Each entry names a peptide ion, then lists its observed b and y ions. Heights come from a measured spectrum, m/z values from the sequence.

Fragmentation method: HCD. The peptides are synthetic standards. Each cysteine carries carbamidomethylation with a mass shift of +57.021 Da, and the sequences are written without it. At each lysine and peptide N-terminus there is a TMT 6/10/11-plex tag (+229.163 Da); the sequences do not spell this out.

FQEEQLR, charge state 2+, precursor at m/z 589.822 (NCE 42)
175.119|100.0 "y1"; 288.203|11.0 "y2"
377.239|40.0 "b1"; 416.262|34.0 "y3"
505.297|46.0 "b2"; 545.304|29.0 "y4"
634.340|56.0 "b3"; 674.347|10.0 "y5"
763.382|50.0 "b4"; 802.405|15.0 "y6"
891.441|26.0 "b5"

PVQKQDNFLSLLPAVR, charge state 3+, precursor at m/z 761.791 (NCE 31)
175.119|25.0 "y1"; 274.187|1.0 "y2"
426.291|6.0 "b2"; 442.277|16.0 "y4"
456.308|7.0 "b4^2"; 520.337|9.0 "b5^2"
554.350|4.0 "b3"; 555.361|8.0 "y5"
577.850|100.0 "b6^2"; 634.872|18.0 "b7^2"
668.445|5.0 "y6"; 708.406|31.0 "b8^2"
755.477|33.0 "y7"; 764.948|29.0 "b9^2"
808.464|24.0 "b10^2"; 865.006|32.0 "b11^2"
865.512|20.0 "y13^2"; 868.561|15.0 "y8"
921.548|57.0 "b12^2"; 929.541|16.0 "y14^2"
979.075|6.0 "y15^2"; 1005.593|11.0 "b14^2"
1015.630|7.0 "y9"; 1055.127|16.0 "b15^2"
1129.673|52.0 "y10"; 1244.700|7.0 "y11"

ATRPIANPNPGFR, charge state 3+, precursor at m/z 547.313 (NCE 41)
175.119|86.4 "y1"; 238.634|5.7 "y4^2"
279.682|23.9 "b3^2"; 301.207|23.9 "b1"
322.187|6.8 "y2"; 328.208|3.4 "b4^2"
344.182|6.8 "y6^2"; 379.209|10.2 "y3"
384.750|8.0 "b5^2"; 402.255|19.3 "b2"
420.269|17.0 "b6^2"; 476.262|89.8 "y4"
477.290|100.0 "b7^2"; 525.817|25.0 "b8^2"
541.791|2.3 "y10^2"; 558.356|5.7 "b3"
582.838|92.0 "b9^2"; 590.305|18.2 "y5"
619.841|2.3 "y11^2"; 631.364|6.8 "b10^2"
655.409|2.3 "b4"; 659.875|23.9 "b11^2"
687.357|78.4 "y6"; 768.493|3.4 "b5"
801.400|21.6 "y7"; 839.530|5.7 "b6"
872.437|30.7 "y8"; 953.573|13.6 "b7"
985.521|5.7 "y9"; 1082.574|37.5 "y10"
1164.669|8.0 "b9"